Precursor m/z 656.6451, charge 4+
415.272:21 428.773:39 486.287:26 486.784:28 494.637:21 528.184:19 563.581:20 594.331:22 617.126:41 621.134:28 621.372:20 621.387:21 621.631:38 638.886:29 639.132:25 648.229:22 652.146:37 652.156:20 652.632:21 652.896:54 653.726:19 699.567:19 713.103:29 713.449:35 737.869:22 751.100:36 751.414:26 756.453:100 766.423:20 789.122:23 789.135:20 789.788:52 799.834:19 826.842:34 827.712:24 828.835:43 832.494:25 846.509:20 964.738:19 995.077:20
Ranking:
1) AASKEKKLDQVEKELLRVGQLLK (prob. 0.60)
2) anything else (prob. 0.40)
Precursor neutral mass: 2622.551 Da
Annotated peaks: 713.45 is y12 2+, 713.10 is y18 3+, 621.13 is y21 4+ +SKE, 638.89 is y22 4+ +A, 428.77 is b8 2+, 486.29 is b9 2+ +D, 751.10 is b20 3+, 652.15 is prec-H2O 4+, 621.39 is y21 4+ isotope, 639.13 is y22 4+ isotope

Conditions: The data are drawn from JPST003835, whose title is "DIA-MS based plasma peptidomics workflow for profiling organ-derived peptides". The biological source of the sample is Mus musculus. Sample details: material: liver; extract: endogenous peptide extract. Digestion: none; peptides measured without protease treatment. Spectrometer: timsTOF HT.